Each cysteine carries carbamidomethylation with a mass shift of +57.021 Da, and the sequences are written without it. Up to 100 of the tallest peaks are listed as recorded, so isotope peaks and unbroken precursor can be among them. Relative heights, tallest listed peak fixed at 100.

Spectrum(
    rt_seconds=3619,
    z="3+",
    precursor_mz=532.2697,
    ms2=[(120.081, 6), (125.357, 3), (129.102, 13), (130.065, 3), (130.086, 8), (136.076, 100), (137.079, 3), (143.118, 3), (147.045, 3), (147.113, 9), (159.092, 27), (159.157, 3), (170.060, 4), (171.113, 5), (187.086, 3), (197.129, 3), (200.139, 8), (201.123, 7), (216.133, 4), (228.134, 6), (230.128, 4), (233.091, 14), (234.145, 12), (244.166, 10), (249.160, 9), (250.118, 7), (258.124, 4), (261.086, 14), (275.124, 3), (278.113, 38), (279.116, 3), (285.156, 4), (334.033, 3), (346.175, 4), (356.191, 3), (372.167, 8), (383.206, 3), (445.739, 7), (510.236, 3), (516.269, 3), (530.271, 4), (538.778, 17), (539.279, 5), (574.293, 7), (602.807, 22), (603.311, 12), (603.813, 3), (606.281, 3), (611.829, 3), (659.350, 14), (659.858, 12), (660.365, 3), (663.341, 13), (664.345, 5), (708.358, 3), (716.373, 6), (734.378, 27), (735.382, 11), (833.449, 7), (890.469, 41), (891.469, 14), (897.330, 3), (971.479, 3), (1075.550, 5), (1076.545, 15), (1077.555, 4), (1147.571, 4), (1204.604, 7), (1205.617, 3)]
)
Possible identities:
#1 YNIGAWGVAGRSESK - 0.99
Modifications: none | Precursor mass error: -1.7 ppm | Explained intensity: 80% | Bonds covered: 11 of 14 | Protein match: Saccharopine dehydrogenase-like oxidoreductase (LOC113496382, A0A7E5VSQ4) | Protein positions: 30-44 | Residues the ladder does not order: G10-E13
Peak assignments:
mz,ion
129.102,y1-H2O
130.086,y1-NH3
136.076,Imm-Y
137.079,Imm-Y iso1
143.118,internal-IG-CO
147.113,y1
159.092,Imm-W
171.113,internal-IG
200.139,internal-NI-CO
216.133,y2-H2O
228.134,internal-NI
230.128,internal-AW-CO
234.145,y2
250.118,a2
258.124,internal-AW
261.086,b2-NH3
278.113,b2
279.116,b2 iso1
285.156,internal-NIG
356.191,internal-NIGA
372.167,internal-GAWG
445.739,y9^2
538.778,y10^2
539.279,y10^2 iso1
574.293,y11^2
602.807,y12^2
603.311,y12^2 iso1
603.813,y12^2 iso2
659.350,y13^2
663.341,y6
664.345,y6 iso1
716.373,y14^2
734.378,y7
735.382,y7 iso1
833.449,y8
890.469,y9
891.469,y9 iso1
971.479,b10-H2O
1076.545,y10
1077.555,y10 iso1
1204.604,y12
1205.617,y12 iso1

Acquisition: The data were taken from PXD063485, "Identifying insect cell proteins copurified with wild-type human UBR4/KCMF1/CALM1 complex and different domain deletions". Source organism: Trichoplusia ni. Experimental condition: strain: High Five cells; material: purified recombinant human UBR4/KCMF1/CALM1 complex with copurified insect proteins; extract: HisTrap affinity and size-exclusion purification. Proteins were cut into peptides with trypsin. Measured on Orbitrap Exploris 480 (HCD).